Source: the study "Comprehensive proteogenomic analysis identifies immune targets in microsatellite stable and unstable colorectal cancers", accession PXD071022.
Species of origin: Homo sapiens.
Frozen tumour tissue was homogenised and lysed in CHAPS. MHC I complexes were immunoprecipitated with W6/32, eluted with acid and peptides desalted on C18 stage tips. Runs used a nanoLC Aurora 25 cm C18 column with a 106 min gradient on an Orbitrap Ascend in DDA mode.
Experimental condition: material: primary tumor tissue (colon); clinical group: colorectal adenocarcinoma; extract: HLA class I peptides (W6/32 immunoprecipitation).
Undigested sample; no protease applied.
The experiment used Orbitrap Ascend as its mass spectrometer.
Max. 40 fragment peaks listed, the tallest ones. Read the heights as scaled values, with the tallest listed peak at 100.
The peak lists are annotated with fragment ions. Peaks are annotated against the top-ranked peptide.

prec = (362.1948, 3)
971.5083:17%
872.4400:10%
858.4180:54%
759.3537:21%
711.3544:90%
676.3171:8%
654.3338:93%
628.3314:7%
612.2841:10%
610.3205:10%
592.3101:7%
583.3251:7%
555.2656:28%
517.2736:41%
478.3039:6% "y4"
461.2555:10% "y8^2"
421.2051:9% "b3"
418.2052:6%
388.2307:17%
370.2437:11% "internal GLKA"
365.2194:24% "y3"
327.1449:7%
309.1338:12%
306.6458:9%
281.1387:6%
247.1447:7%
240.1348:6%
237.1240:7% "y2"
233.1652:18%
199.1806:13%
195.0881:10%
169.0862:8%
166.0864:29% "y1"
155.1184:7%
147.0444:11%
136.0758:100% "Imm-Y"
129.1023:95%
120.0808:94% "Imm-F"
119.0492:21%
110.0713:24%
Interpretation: YKEEGLKAF - 99%
Mass error: +2.3 ppm
Intensity explained: 30%
Protein match: Solute carrier family 25 member 3 (SLC25A3, Q00325)
Residues the ladder does not order: K2-E3, E4-G5
Probably mixed in: ILFGHENRV, charge 3, m/z 362.20; its peaks: y3 388.23, y4 517.27, y5 654.33, y6 711.35, y7 858.42, y8 971.51